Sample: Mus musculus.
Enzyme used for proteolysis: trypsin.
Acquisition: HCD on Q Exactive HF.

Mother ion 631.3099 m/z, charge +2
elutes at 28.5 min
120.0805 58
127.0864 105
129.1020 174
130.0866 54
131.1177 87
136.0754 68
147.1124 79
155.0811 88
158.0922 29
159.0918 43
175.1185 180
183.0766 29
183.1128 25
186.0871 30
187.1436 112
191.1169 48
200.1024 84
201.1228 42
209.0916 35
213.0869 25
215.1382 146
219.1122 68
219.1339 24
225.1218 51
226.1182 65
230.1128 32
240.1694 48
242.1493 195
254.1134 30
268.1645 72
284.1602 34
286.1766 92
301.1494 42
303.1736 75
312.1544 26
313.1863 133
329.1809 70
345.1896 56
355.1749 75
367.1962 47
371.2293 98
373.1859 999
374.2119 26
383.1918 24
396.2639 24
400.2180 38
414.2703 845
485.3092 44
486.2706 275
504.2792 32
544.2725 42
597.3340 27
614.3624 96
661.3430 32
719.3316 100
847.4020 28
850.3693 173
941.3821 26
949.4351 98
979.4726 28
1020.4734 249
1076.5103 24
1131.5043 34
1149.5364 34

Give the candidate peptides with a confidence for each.
LQAVMSEEQAR, probability 0.99

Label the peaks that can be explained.
- 1020.47: y9
- 242.15: b2
- 175.12: y1
- 850.37: y7
- 313.19: b3
- 719.33: y6
- 949.44: y8
- 225.12: b2-NH3
- 1131.50: y10-NH3
- 158.09: y1-NH3
- 374.21: y3

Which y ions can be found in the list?
y1, y3, y6, y7, y8 and y9.